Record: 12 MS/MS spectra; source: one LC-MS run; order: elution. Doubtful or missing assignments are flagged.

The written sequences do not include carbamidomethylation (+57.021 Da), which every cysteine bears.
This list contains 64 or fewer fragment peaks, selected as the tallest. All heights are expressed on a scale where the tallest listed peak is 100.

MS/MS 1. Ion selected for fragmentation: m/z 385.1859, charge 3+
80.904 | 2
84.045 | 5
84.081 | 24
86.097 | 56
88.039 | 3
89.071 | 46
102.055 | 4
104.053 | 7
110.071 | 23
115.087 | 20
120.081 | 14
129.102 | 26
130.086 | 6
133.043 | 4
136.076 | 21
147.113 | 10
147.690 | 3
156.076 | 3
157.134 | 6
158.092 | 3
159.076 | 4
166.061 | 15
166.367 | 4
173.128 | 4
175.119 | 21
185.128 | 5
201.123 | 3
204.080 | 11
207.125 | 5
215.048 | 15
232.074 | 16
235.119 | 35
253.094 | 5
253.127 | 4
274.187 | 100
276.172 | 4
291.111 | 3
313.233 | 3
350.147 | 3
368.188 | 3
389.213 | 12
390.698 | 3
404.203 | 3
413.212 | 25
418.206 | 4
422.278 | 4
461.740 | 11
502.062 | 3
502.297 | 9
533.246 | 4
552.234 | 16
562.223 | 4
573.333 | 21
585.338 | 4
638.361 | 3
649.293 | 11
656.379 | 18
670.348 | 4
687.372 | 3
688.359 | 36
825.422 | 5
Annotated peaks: imm L/I = 86.10; imm D = 88.04; imm H = 110.07; imm C(cam) = 133.04; internal AI-CO = 157.13; y1-NH3 = 158.09; y1 = 175.12; internal AI = 185.13; a2 = 204.08; internal PH-CO = 207.13; b2 = 232.07; internal PH = 235.12; internal HN[Deamidated] = 253.09; y2 = 274.19; b5++ = 291.11; internal PHN[Deamidated] = 350.15; y3 = 389.21; y7-H2O++ = 404.20; y7++ = 413.21; y8++ = 461.74; y4 = 502.30; y9-NH3++ = 533.25; y5 = 573.33; internal PHN[Deamidated]AID = 649.29; y6-H2O = 670.35; y6 = 688.36; y7 = 825.42
Proposed sequence: ACPHN[Deamidated]AIDVR
Estimated confidence: 0.99

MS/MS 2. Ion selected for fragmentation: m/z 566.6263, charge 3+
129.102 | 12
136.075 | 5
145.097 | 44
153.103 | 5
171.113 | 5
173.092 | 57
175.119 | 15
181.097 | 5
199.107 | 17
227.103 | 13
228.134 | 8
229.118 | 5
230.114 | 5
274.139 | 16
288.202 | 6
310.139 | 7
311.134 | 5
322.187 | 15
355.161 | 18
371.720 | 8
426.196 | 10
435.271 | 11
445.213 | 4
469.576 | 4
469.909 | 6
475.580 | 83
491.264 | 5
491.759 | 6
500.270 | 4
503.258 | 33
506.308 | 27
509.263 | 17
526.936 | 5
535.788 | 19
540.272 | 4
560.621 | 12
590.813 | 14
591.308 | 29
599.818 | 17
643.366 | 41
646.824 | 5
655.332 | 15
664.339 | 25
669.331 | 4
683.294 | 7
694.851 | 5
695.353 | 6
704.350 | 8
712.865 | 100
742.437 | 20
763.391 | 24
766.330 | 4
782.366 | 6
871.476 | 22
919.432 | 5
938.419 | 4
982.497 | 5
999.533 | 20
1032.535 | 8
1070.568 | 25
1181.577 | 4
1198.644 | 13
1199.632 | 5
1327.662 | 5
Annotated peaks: nothing assigned
Proposed sequence: unknown

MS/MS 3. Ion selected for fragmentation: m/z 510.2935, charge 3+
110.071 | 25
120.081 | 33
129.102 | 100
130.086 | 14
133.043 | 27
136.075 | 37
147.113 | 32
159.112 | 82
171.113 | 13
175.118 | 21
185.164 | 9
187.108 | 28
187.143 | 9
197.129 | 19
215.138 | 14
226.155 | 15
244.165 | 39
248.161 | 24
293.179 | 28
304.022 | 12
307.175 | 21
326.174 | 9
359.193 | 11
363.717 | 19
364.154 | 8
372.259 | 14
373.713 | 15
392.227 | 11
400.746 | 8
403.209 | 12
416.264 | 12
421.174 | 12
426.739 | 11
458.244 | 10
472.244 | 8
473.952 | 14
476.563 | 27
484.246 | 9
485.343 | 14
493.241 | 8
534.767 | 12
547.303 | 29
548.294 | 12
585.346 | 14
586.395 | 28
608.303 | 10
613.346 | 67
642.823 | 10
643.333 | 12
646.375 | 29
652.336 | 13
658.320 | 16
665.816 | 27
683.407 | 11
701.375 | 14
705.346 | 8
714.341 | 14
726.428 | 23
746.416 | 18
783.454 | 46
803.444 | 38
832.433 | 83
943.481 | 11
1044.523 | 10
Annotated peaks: y1-H2O = 129.10; y1-NH3 = 130.09; imm C(cam) = 133.04; imm Y = 136.08; y1 = 147.11; y2-H2O = 226.16; y2 = 244.17; b5++ = 307.18; b6++ = 363.72; y3 = 372.26; y6++ = 373.71; b7++ = 392.23; b3 = 403.21; b8++ = 472.24; y4 = 485.34; a5 = 585.35; y5 = 586.40; b5 = 613.35; b6 = 726.43; y6 = 746.42; b7 = 783.45; y7 = 803.44; b8 = 943.48; b9 = 1044.52
Proposed sequence: [Delta:H(2)C(2)]-YGRPLLGCTIKPK
Estimated confidence: 0.50
Not ruled out: none of these (confidence 0.50)

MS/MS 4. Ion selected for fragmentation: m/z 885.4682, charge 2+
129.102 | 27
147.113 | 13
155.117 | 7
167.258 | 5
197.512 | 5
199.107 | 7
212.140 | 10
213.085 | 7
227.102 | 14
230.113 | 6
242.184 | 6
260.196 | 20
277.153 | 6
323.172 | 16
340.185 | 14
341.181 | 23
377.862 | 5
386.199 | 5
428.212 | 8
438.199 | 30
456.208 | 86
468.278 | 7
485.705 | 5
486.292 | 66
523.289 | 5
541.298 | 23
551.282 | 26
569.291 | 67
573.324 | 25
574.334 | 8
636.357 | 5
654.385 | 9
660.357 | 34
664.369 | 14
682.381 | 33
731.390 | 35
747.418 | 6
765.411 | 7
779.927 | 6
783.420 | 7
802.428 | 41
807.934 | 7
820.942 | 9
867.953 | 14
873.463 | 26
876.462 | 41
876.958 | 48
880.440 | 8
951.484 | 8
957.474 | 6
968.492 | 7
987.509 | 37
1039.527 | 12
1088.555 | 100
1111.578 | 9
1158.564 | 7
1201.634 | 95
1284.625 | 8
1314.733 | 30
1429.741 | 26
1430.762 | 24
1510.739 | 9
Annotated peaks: y1-H2O = 129.10; y1 = 147.11; internal PE-CO = 199.11; b2 = 213.09; internal PE = 227.10; internal AAS = 230.11; y2-H2O = 242.18; y2 = 260.20; b3-H2O = 323.17; internal PEL = 340.19; b3 = 341.18; a4 = 428.21; b4-H2O = 438.20; b4 = 456.21; y4-H2O = 468.28; y4 = 486.29; a5 = 541.30; b5-H2O = 551.28; b5 = 569.29; y5 = 573.32; a6 = 654.39; y6 = 660.36; b6-H2O = 664.37; b6 = 682.38; y7 = 731.39; b7-H2O = 765.41; b7 = 783.42; y8 = 802.43; y16++ = 807.93; y9 = 873.46; parent-H2O++ = 876.46; parent-NH3++ = 876.96; b8-NH3 = 880.44; b9-NH3 = 951.48; b9 = 968.49; y10 = 987.51; b10 = 1039.53; y11 = 1088.56; y12 = 1201.63; b13 = 1284.63; y13 = 1314.73; y14 = 1429.74; b15 = 1510.74
Proposed sequence: [Delta:H(2)C(2)]-EGKDILTNAAASSPELK
Estimated confidence: 0.90

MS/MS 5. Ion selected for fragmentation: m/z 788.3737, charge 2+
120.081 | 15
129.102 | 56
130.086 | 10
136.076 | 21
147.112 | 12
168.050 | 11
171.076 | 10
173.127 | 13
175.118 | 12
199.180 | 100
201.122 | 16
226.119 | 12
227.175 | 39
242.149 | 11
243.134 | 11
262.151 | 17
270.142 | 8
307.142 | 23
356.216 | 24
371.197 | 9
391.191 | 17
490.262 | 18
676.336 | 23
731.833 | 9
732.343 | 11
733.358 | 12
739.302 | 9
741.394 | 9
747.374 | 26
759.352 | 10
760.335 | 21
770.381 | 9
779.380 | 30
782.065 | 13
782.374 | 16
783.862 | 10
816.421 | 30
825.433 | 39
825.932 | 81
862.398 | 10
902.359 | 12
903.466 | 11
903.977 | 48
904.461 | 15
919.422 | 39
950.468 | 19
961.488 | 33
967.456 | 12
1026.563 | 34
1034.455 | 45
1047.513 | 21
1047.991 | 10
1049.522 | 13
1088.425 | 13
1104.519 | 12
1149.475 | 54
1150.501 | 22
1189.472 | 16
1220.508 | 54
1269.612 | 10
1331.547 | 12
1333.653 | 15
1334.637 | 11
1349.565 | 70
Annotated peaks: y1 = 175.12; a2 = 199.18; b2 = 227.18; y2 = 262.15; b3 = 356.22; y3 = 391.19; y4 = 490.26; y5 = 676.34; y13++ = 731.83; y6 = 747.37; y7 = 862.40; y8 = 919.42; y9 = 1034.46; y10 = 1149.48; y11 = 1220.51; y12-H2O = 1331.55; y12 = 1349.57
Proposed sequence: IIEADN[Deamidated]GDAWVESR
Estimated confidence: 0.99

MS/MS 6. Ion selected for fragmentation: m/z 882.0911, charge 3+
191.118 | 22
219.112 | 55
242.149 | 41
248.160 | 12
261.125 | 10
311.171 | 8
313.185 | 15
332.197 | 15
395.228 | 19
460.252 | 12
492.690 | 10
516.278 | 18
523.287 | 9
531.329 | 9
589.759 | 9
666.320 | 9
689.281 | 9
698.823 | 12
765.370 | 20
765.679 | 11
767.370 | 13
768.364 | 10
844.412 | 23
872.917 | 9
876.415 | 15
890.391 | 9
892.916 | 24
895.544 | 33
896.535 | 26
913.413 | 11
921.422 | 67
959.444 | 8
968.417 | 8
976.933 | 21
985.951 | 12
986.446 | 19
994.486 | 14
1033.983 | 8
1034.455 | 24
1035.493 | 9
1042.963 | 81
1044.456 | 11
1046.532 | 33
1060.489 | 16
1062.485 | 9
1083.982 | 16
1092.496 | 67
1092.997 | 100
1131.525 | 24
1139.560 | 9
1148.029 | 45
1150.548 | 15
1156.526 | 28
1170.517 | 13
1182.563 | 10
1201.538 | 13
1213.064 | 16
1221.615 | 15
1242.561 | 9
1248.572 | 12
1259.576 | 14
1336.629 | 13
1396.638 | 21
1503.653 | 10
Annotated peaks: a2 = 191.12; b2 = 219.11; internal IQ = 242.15; y2 = 248.16; internal AIQ = 313.19; b3 = 332.20; y3 = 395.23; b4 = 460.25; y4 = 523.29; y12++ = 698.82; y7 = 844.41; y15++ = 892.92; y16++ = 921.42; y8 = 959.44; y17-H2O++ = 976.93; y17++ = 985.95; y17++ iso1 = 986.45; y18-NH3++ = 1034.46; y18++ = 1042.96; y9 = 1060.49; y19-NH3++ = 1083.98; y19++ = 1092.50; y19++ iso1 = 1093.00; y10 = 1131.53; y20-NH3++ = 1148.03; y20++ = 1156.53; y21++ = 1213.06; y11-NH3 = 1242.56; y22++ = 1248.57; y11 = 1259.58; y12 = 1396.64
Proposed sequence: FAIQVNEGPYQHQATDSAYQFTK picked at isotope +1
Estimated confidence: 0.99

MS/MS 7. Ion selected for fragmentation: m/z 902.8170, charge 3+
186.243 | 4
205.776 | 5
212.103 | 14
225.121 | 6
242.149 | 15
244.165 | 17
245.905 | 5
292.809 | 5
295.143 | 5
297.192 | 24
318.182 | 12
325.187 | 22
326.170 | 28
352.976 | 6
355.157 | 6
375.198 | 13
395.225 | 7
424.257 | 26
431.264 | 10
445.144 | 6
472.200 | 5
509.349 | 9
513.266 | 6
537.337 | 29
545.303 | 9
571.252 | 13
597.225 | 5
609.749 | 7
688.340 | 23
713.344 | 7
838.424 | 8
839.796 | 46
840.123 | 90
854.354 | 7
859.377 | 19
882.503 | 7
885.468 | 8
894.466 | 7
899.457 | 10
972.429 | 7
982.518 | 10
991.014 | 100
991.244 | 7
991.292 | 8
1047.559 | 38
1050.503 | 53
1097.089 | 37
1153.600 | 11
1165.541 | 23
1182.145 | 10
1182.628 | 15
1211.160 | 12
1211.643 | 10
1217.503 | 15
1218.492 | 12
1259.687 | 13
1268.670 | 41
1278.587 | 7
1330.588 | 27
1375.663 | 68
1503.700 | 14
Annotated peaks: internal PGG = 212.10; internal PGGI = 325.19; internal LPD = 326.17; y4 = 375.20; internal PGGIV = 424.26; b6 = 513.27; internal PGGIVL = 537.34; y6 = 545.30; y20++ = 991.01; y21++ = 1047.56; y22++ = 1097.09; y24++ = 1182.15
Proposed sequence: TSPGGIVLPDAATEKPVEGEVLAVGNGK picked at isotope +1
Estimated confidence: 0.90

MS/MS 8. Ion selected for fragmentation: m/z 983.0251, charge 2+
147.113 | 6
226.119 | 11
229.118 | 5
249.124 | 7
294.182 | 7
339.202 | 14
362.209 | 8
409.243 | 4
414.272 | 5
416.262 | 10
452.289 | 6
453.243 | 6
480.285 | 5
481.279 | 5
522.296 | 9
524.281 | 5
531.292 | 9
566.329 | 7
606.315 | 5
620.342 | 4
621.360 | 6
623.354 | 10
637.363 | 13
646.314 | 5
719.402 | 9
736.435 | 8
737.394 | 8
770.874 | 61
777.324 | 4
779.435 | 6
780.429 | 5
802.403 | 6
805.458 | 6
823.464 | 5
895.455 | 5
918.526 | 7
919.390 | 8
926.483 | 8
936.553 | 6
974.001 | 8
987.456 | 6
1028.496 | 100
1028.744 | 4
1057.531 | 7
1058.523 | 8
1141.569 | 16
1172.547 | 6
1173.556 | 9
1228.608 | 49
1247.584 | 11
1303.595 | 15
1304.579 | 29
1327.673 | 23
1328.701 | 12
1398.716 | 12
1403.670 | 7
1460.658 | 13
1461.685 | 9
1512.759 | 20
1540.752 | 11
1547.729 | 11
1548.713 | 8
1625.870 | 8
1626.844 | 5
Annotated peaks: internal PQ = 226.12; b3 = 339.20; y4 = 416.26; b4 = 452.29; internal PQLN = 453.24; internal PQLNA = 524.28; y5 = 531.29; b5 = 566.33; b6-NH3 = 620.34; internal PQLNAV = 623.35; b6 = 637.36; y6 = 646.31; b7-NH3 = 719.40; b7 = 736.44; y8 = 802.40; b8-H2O = 805.46; b8 = 823.46; b9-H2O = 918.53; b9 = 936.55; parent-NH3++ = 974.00; y10 = 1028.50; y11 = 1141.57; y12 = 1228.61; y13 = 1327.67; y14 = 1398.72; y15 = 1512.76; y16 = 1625.87
Proposed sequence: LPQLNAVSIPEGVDDAAVR picked at isotope +1
Estimated confidence: 0.99

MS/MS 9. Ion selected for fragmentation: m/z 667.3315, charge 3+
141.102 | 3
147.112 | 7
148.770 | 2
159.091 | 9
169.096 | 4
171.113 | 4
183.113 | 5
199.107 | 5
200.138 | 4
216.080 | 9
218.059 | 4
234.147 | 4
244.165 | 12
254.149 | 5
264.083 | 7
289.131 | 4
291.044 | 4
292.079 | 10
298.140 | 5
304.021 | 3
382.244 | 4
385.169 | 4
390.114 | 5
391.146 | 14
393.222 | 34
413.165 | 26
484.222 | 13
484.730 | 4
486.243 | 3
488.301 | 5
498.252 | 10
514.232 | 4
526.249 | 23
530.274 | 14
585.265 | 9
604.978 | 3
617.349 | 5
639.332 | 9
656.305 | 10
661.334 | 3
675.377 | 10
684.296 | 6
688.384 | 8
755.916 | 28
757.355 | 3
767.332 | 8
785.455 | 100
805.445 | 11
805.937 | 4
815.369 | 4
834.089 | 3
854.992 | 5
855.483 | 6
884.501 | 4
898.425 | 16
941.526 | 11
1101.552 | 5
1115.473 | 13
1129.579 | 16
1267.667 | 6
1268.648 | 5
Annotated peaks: internal PA-CO = 141.10; y1 = 147.11; imm W = 159.09; internal PA = 169.10; a2 = 171.11; b2 = 199.11; internal CG = 218.06; internal GVP = 254.15; internal PAE = 298.14; y7++ = 393.22; internal PAED = 413.17; y4 = 488.30; b4 = 514.23; internal PAEDI = 526.25; b5 = 585.27; y5 = 617.35; internal PAEDII = 639.33; b6 = 656.31; parent-NH3+++ = 661.33; internal PEWAAE = 684.30; y6 = 688.38; b7-H2O = 767.33; y8 = 884.50; b8 = 898.43; y9 = 941.53; y10 = 1101.55; b10 = 1115.47
Proposed sequence: TPEWAAEICGVPAEDIIK picked at isotope +1
Estimated confidence: 0.99

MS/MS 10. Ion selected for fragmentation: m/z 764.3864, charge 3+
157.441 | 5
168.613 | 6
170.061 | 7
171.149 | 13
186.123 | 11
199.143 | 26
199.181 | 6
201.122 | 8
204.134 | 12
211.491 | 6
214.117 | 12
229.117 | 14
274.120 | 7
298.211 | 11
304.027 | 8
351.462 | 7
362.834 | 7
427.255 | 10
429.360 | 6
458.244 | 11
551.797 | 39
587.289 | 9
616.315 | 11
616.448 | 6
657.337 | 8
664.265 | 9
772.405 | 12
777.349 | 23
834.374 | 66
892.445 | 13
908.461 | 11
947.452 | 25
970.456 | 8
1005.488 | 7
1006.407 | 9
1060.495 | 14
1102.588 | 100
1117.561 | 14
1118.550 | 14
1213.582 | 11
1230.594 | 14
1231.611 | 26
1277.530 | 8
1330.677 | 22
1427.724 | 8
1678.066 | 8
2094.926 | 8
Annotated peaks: y2-H2O = 186.12; y2 = 204.13; internal AAA = 214.12; b3 = 274.12; b5 = 458.24; b7 = 657.34; y8 = 777.35; y9 = 834.37; y10 = 947.45; b11 = 1060.50; y12 = 1117.56; b13-NH3 = 1213.58; b13 = 1230.59
Proposed sequence: MAAALQAMTGNIGILGGCAEGVGK picked at isotope +1
Estimated confidence: 0.90

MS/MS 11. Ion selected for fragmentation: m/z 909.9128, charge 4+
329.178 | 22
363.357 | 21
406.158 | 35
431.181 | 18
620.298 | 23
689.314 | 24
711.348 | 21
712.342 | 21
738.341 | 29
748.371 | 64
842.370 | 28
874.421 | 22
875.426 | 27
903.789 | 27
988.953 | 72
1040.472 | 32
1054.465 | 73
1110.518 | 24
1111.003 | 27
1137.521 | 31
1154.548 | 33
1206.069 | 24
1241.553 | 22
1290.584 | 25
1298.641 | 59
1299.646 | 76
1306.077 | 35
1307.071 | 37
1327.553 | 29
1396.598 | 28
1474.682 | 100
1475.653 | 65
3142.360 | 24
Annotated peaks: b3 = 329.18; b6 = 620.30; y12++ = 689.31; y7 = 748.37; b9-H2O = 875.43; y18++ = 988.95; y9 = 1040.47; y19++ = 1054.47; y20++ = 1111.00; b11-H2O = 1137.52; y21++ = 1154.55; y11 = 1290.58; y24++ = 1306.08; b13 = 1327.55; b14-H2O = 1396.60; y13 = 1474.68
Proposed sequence: SIQSGFSSVMMDGSLMTDGKTPSSYEYNVDTTAK picked at isotope +2
Estimated confidence: 0.90

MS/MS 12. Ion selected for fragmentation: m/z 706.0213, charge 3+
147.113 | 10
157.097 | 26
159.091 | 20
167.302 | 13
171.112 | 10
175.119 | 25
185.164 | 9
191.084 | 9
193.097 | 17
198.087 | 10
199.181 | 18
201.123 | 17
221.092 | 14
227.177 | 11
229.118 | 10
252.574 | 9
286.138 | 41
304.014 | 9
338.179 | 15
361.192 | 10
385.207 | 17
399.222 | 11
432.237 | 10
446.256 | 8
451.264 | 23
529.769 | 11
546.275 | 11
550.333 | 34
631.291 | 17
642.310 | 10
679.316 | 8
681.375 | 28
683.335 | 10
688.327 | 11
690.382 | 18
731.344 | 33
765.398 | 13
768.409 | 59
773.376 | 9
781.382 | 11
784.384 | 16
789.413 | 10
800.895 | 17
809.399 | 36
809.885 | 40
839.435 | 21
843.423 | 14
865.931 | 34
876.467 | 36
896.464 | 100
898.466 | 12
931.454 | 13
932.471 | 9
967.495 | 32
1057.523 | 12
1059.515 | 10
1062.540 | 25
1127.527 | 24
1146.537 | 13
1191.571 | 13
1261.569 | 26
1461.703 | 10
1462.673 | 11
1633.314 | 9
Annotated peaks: b2 = 157.10; imm W = 159.09; y1 = 175.12; b3 = 286.14; y2 = 361.19; b4 = 385.21; internal EVIG = 399.22; y3 = 432.24; y4 = 546.28; y10++ = 631.29; y11-NH3++ = 679.32; y5 = 683.34; y12++ = 731.34; y6 = 784.38; y14++ = 809.40; y15++ = 865.93; y7 = 931.45; y8 = 1059.52; y9 = 1146.54; y10 = 1261.57; y12 = 1461.70
Proposed sequence: GVEVIGVSIDSQFTHNAWR picked at isotope +1
Estimated confidence: 0.90

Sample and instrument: Gill proteins extracted in SDT buffer and digested with trypsin by FASP; 800 ng of peptides separated on a 75 cm C18 column with a 140 min gradient; Q Exactive HF data-dependent top-15 HCD acquisition. Sample details: organism: Loripes orbiculatus with symbionts (Candidatus Thiodiazotropha taylori, Shewanella sp.); material: gill tissue; setting: intertidal seagrass sediment. Digestion was done with trypsin. Instrument used: Q Exactive HF. Fragmentation used: HCD.